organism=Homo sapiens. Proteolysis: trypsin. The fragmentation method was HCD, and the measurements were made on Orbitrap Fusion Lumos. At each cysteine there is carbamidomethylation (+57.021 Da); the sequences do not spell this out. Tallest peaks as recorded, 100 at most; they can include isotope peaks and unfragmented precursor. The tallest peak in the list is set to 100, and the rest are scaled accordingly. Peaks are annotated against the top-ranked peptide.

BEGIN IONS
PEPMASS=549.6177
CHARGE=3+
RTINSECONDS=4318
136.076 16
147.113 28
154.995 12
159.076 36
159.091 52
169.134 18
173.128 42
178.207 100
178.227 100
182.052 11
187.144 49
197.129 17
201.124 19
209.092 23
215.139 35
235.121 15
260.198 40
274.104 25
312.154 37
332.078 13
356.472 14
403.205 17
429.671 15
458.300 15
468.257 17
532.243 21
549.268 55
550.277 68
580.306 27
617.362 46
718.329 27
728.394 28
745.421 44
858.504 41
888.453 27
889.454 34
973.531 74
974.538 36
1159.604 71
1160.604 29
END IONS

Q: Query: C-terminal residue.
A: K, lysine.

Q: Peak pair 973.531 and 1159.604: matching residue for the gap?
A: The gap equals 186.073 and corresponds to tryptophan (W), which has a residue mass of 186.079.

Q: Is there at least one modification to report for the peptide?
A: Yes. What should be reported: a diglycine remnant of ubiquitin on K10.

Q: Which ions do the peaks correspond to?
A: 147.113 y1 +K, 260.198 y2 +L, 617.362 y4 +K(gg)D, 745.421 y5 +Q, 858.504 y6 +I, 973.531 y7 +D, 1159.604 y8 +W, 580.306 y8++, 159.076 b2 +SA, 274.104 b3 +D, 728.394 y5-NH3, 187.144 internal TL-CO, 197.129 internal TL-H2O, 215.139 internal TL, 159.091 W immonium, 974.538 y7 isotope, 1160.604 y8 isotope

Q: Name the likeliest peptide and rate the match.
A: SADTLWDIQK(gg)DLK 99%